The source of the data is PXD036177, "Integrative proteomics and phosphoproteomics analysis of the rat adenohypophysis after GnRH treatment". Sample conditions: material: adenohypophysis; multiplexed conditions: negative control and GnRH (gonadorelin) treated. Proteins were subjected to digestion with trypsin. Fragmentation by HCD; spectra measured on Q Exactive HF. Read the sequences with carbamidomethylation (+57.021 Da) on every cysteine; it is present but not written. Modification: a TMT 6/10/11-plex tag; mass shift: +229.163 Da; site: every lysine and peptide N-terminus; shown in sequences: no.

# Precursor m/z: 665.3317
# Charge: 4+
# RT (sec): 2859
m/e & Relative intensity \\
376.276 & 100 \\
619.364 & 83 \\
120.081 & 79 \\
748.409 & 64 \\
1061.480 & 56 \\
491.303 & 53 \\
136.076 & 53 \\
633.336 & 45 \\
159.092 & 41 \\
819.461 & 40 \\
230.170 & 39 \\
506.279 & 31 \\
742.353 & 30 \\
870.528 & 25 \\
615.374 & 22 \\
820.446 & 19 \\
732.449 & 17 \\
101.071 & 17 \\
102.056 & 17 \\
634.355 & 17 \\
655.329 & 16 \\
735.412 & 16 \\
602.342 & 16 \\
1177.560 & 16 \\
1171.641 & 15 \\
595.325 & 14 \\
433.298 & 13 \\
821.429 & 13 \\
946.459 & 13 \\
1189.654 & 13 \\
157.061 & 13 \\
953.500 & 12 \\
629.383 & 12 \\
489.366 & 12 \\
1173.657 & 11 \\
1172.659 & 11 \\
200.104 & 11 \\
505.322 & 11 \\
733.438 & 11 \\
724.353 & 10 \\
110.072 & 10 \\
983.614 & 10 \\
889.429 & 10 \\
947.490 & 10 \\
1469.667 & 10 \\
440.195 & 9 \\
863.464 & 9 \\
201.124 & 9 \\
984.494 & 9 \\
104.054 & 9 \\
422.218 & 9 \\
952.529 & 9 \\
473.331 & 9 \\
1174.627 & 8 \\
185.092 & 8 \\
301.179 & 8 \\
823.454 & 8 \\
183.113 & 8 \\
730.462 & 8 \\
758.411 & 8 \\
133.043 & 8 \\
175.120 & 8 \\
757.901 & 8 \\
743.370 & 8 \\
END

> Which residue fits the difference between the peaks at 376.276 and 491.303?
gap=115.027; residue=aspartate (D); residue mass=115.027

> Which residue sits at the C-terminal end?
It is lysine (K).

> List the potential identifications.
EFLEAQDDYEPSWSLQDK [near certain]

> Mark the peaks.
101.071 imm Q
102.056 imm E
120.081 imm F
136.076 imm Y
159.092 imm W
183.113 internal SL-H2O
185.092 internal PS
200.104 internal AQ
201.124 internal SL
230.170 tag ion
301.179 y3-H2O²⁺
376.276 y1
491.303 y2
506.279 b2
595.325 y8²⁺
602.342 y3-NH3
619.364 b3
732.449 y4
748.409 b4
819.461 b5
947.490 b6
1171.641 y8-H2O
1177.560 b8
1189.654 y8
1469.667 b10

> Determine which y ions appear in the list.
y1, y2, y4 and y8.

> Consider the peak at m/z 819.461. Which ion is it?
You are looking at b5 at m/z 819.461, which corresponds to the first 5 residues (EFLEA), charge 1+.